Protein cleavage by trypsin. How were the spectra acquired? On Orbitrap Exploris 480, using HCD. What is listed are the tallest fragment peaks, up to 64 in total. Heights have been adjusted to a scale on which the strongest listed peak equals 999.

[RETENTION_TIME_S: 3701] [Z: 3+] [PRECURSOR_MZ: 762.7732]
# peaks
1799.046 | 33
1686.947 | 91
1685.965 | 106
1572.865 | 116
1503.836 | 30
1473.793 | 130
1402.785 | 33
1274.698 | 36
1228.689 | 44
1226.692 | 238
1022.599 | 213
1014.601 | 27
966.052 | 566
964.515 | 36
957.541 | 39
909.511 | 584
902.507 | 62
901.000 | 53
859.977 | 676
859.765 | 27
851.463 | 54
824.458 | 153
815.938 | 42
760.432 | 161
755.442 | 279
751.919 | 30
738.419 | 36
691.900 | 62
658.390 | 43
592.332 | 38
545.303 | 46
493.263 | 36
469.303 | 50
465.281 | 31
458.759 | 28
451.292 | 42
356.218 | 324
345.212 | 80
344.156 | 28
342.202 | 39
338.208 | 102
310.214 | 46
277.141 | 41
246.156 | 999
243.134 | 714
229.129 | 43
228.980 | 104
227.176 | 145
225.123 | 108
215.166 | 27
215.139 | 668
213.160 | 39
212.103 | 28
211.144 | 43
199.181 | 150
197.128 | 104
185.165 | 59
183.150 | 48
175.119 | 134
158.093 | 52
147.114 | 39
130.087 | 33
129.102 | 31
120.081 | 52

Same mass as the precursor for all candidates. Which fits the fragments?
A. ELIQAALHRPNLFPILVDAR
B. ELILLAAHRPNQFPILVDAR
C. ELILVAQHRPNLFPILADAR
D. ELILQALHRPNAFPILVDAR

Best fit: C

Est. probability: 99%
Explained peaks:
246.156 → y2
243.134 → b2
859.977 → y15(2+)
215.139 → a2
909.511 → y16(2+)
966.052 → y17(2+)
356.218 → b3
755.442 → y7
1226.692 → y11
1022.599 → y18(2+)
760.432 → y13(2+)
824.458 → y14(2+)
199.181 → internal LI-CO
227.176 → internal LI
175.119 → y1
225.123 → b2-H2O
338.208 → b3-H2O
691.900 → y12(2+)
902.507 → y8
185.165 → internal LV-CO
851.463 → y15-NH3(2+)
901.000 → y16-NH3(2+)
158.093 → y1-NH3
120.081 → immonium F
469.303 → b4
183.150 → internal PI-CO
545.303 → y5
211.144 → internal PI
229.129 → y2-NH3
658.390 → y6
451.292 → b4-H2O
815.938 → y14-NH3(2+)
957.541 → y17-NH3(2+)
213.160 → internal LV
493.263 → internal AQHR
738.419 → y7-NH3
751.919 → y13-NH3(2+)
212.103 → internal PN
344.156 → y3-NH3